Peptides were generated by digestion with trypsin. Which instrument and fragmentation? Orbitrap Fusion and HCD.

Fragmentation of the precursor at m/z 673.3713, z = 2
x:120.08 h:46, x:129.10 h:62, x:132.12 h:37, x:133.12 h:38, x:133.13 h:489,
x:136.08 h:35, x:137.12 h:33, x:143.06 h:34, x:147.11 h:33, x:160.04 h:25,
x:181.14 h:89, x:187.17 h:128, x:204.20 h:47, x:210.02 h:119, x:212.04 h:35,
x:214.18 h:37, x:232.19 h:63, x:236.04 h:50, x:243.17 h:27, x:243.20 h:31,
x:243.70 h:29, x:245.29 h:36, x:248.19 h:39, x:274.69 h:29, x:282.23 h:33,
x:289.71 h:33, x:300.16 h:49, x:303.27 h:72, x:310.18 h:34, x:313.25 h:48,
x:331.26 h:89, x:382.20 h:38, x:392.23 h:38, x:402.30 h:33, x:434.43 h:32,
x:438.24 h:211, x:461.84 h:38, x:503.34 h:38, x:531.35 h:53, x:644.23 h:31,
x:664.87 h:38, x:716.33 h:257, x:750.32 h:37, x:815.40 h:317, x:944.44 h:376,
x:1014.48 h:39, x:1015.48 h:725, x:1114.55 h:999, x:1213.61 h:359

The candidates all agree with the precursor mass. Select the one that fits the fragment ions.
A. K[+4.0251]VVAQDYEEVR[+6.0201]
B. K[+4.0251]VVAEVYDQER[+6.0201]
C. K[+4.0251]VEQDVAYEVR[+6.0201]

The peptide is K[+4.0251]VVAEVYDQER[+6.0201] (B). The number of matched b and y ions is 8 for A, 13 for B and 4 for C.

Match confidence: 0.99
Ion assignments:
136.08: immonium Y
181.14: y1
204.20: a2
214.18: b2-H2O
232.19: b2
300.16: internal-VAE
303.27: a3
310.18: y2
313.25: b3-H2O
331.26: b3
402.30: b4
438.24: y3
531.35: b5
664.87: parent-NH3^2+
716.33: y5
815.40: y6
944.44: y7
1015.48: y8
1114.55: y9
1213.61: y10